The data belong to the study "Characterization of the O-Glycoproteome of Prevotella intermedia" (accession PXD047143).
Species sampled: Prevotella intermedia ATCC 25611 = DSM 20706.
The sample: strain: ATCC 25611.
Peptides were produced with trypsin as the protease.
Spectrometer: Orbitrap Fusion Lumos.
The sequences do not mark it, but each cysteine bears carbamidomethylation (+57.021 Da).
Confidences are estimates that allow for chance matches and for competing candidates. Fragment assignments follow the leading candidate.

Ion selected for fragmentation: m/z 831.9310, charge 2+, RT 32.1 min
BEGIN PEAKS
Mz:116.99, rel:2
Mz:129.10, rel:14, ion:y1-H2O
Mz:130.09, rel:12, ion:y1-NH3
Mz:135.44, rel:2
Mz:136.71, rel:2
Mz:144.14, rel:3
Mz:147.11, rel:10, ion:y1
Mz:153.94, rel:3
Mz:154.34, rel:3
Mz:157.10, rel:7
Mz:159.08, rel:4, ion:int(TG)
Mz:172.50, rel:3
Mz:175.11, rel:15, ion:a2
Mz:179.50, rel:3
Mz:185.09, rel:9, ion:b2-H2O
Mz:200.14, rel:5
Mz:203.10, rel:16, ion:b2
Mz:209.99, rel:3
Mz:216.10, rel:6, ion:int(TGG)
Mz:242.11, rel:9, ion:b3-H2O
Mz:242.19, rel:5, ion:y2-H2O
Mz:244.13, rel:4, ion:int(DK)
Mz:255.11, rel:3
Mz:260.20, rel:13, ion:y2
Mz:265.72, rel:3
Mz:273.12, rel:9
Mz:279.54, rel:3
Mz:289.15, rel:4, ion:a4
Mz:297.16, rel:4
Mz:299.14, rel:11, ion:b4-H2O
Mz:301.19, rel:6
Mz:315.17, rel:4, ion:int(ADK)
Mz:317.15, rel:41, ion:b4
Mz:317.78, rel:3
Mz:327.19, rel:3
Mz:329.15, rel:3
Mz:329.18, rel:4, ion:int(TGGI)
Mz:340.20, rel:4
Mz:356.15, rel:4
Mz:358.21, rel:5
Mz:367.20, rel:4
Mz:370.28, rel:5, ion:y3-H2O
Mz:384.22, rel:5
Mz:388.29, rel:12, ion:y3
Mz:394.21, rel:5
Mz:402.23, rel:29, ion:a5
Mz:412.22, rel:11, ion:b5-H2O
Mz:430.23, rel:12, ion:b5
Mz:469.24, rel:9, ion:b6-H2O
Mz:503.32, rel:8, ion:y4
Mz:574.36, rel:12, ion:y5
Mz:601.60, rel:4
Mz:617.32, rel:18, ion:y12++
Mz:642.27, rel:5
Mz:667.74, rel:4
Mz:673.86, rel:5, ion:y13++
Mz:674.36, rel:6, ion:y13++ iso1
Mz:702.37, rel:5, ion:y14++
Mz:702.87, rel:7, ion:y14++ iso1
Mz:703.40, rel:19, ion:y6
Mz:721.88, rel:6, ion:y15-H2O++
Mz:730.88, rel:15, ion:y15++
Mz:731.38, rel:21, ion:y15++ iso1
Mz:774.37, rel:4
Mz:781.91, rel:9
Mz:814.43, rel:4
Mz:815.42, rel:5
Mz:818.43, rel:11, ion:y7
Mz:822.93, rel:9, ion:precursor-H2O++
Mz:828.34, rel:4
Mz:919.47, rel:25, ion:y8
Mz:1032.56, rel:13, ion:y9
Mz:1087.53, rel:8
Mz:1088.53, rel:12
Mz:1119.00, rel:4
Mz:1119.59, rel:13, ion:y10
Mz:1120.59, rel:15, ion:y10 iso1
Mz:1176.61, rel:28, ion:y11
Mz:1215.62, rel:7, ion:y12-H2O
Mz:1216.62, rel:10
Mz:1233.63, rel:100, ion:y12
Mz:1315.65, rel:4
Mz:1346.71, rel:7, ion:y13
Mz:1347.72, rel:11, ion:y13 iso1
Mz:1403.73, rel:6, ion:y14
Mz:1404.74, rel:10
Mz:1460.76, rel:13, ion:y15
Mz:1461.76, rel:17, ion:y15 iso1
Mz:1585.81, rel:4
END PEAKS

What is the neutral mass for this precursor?
In daltons, 1661.847, from (m/z − 1.00728) × 2.

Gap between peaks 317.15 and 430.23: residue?
The two peaks differ by 113.08; this matches leucine or isoleucine (L/I), residue mass 113.08.

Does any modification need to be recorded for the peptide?
No reportable modification.

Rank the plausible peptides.
TTGGIGGSLTDEADKLK [0.99]

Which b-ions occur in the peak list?
b2, b4 and b5.

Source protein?
DUF4270 domain-containing protein (CTM59_10005, A0A2M8TKG4), residues 23 to 39 (not unique: other genes encoding it, 11).